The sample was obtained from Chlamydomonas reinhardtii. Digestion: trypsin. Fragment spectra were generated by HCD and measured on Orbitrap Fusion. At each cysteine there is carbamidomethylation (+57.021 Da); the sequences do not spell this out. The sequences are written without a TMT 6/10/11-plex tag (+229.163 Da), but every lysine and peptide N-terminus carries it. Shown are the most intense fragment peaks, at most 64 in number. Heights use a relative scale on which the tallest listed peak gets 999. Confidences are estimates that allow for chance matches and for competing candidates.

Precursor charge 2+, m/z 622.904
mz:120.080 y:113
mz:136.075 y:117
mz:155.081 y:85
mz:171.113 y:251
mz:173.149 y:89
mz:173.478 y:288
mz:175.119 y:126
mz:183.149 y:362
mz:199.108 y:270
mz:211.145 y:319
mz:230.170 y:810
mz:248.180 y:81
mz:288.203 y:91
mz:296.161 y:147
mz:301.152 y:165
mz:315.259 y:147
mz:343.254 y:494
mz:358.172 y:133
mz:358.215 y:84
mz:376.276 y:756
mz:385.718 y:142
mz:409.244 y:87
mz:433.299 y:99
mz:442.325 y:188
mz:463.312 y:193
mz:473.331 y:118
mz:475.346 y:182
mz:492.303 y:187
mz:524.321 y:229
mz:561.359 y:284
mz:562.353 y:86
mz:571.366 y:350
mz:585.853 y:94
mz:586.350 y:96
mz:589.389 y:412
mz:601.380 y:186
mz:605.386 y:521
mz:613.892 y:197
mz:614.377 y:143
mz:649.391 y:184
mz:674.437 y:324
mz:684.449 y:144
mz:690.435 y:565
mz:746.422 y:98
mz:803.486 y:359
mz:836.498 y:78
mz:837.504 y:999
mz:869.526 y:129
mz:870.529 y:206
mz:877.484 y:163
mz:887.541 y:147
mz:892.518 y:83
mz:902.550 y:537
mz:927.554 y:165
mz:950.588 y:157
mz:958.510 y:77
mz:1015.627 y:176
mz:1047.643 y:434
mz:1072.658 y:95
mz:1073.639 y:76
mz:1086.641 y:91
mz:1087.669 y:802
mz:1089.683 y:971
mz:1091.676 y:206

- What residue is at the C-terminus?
  Lysine, written K.

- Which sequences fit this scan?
  * LVELGQK (high, 95%)

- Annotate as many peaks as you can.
  230.170 whole tag, 376.276 y1, 902.550 y6, 343.254 b1, 803.486 y5, 571.366 b3, 674.437 y4, 561.359 y3, 613.892 precursor-H2O++, 442.325 b2, 315.259 a1, 684.449 b4, 869.526 b6

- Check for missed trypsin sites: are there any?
  Missed sites: 0.